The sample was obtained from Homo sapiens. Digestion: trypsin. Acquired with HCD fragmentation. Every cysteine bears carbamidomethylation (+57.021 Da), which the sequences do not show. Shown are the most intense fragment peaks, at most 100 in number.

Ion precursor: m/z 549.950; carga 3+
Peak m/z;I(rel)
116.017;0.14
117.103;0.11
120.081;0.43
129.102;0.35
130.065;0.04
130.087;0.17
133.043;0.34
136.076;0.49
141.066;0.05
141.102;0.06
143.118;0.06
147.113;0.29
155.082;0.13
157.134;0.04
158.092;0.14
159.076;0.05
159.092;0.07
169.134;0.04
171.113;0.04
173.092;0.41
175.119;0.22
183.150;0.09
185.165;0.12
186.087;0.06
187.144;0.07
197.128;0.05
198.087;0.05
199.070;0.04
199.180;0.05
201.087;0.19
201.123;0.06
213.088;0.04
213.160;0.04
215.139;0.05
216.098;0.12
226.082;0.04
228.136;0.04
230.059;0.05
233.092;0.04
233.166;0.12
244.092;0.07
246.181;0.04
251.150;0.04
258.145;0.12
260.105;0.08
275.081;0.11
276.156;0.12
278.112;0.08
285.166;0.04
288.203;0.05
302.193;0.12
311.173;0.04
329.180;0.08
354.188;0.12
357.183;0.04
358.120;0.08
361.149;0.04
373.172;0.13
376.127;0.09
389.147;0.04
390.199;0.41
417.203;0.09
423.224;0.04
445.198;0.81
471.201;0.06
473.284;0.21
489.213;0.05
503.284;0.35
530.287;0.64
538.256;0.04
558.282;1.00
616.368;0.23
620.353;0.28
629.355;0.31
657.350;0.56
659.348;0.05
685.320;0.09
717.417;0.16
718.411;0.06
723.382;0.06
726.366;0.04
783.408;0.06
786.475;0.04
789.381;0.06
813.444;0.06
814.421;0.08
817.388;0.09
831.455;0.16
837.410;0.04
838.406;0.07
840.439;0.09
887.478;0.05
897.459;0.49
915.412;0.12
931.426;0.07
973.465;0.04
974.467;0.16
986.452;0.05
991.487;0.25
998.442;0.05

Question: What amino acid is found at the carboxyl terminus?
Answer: Residue: lysine (K).

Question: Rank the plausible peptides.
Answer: RAGCIVCNTLINEK
Confidence: high, 99%

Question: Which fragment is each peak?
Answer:
129.102: y1-H2O
130.087: y1-NH3
133.043: imm. C(cam)
147.113: y1
258.145: y2-H2O
276.156: y2
285.166: b3
329.180: b6 2+
358.120: int(CNT-H2O)
373.172: y3-NH3
376.127: int(CNT)
390.199: y3
417.203: a4
445.198: b4
489.213: int(CNTL)
503.284: y4
530.287: a5
558.282: b5
616.368: y5
629.355: a6
657.350: b6
717.417: y6
813.444: y7-H2O
817.388: b7
831.455: y7
931.426: b8
974.467: y8-NH3
991.487: y8

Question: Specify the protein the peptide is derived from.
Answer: Galectin-8 (LGALS8, O00214), residues 72 to 85.

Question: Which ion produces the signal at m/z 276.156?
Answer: The peak at m/z 276.156 is y2: the last 2 residues (EK), charge 1+.

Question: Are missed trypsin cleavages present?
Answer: The peptide has 1, after R1.